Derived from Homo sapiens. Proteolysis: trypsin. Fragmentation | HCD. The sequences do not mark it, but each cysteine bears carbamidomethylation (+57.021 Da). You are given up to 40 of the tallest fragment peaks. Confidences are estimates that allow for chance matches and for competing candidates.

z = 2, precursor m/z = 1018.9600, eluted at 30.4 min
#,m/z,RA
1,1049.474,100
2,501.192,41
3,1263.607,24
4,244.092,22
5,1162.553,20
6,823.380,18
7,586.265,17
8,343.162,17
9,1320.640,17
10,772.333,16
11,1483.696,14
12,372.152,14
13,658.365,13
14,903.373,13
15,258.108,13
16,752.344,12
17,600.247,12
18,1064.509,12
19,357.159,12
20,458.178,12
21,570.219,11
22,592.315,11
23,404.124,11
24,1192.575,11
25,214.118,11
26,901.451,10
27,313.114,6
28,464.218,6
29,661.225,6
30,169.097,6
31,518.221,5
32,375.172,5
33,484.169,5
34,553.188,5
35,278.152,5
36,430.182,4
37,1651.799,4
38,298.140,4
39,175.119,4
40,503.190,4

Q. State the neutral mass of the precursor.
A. Take the m/z, subtract 1.00728, multiply what remains by 2, and you get 2035.905 Da.

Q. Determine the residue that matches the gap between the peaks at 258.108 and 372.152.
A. The gap comes to 114.044. The residue that fits is asparagine (N), residue mass 114.043.

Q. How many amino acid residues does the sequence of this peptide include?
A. The peptide is 17 residues long.

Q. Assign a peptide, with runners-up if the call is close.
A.
- [Carbamyl]-DVNECLTIPEACKGEMK, 99%

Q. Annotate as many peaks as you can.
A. [(1049.47, "y9"), (501.19, "b4"), (1263.61, "y11"), (244.09, "int(NE)"), (1162.55, "y10"), (823.38, "y7"), (586.27, "int(PEACK)"), (343.16, "int(VNE)"), (372.15, "b3"), (258.11, "b2"), (752.34, "y6"), (357.16, "int(CLT-H2O)"), (592.32, "y5"), (404.12, "int(NEC)"), (214.12, "int(VN)"), (464.22, "y4"), (661.23, "b5"), (375.17, "int(CLT)"), (484.17, "b4-NH3"), (278.15, "y2"), (298.14, "int(PEA)"), (503.19, "int(VNEC)")]

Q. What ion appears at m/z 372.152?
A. The peak at m/z 372.152 is assigned to b3, which represents the first 3 residues (DVN), charge 1+.